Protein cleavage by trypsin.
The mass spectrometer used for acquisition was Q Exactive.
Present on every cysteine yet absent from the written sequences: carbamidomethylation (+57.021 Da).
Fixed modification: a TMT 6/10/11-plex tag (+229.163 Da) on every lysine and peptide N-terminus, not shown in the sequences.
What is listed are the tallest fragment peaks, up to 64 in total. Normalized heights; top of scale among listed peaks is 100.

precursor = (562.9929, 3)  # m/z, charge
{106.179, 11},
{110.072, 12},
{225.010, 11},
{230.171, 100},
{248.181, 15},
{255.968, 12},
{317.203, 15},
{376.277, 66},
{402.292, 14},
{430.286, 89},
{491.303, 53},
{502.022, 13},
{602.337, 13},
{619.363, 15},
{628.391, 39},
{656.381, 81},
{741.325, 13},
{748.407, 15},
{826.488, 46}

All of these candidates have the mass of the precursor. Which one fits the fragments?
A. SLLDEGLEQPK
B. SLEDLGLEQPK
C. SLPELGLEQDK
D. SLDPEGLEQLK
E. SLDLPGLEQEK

SLPELGLEQDK (C).

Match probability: 0.99
Peaks accounted for:
230.17 → tag ion
317.20 → b1
376.28 → y1
402.29 → a2
430.29 → b2
491.30 → y2
602.34 → y3-NH3
619.36 → y3
628.39 → a4
656.38 → b4
748.41 → y4
826.49 → b6